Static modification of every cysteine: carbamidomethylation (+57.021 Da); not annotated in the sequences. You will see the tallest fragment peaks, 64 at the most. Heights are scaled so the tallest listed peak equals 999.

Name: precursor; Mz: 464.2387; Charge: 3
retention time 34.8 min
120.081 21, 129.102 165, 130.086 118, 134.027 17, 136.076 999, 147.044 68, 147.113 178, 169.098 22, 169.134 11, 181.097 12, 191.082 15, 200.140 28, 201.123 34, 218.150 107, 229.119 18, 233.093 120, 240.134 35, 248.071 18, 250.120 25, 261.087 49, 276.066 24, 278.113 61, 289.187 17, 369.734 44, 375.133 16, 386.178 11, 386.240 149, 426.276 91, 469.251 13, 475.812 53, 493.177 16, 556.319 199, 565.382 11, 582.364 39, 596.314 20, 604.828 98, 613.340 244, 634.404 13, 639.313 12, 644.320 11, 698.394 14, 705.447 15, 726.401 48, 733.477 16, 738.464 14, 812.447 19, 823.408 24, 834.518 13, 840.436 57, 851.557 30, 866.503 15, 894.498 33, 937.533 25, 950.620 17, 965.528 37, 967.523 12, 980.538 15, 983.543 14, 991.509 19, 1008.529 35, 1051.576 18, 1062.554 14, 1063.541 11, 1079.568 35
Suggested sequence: IDIETEKHMFK
Estimated confidence: 90%
PTMs: none
Intensity explained: 15%
Bonds covered: 3 of 10
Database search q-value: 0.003
Protein: Complement component C7 (c7a, A0A8C4FDD5)
Residues: 366-376
Species: Dicentrarchus labrax
Neutral mass: 1389.694 Da
Stretches of unproven order: I3-F10
Fragment annotation: 120.08 (F immonium), 129.10 (y1-H2O), 130.09 (y1-NH3), 147.11 (y1), 201.12 (a2), 229.12 (b2), 639.31 (y10²⁺)

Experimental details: Biological source: Dicentrarchus labrax. Experimental condition: material: blood serum. enzyme=trypsin. Run on Orbitrap Exploris 480.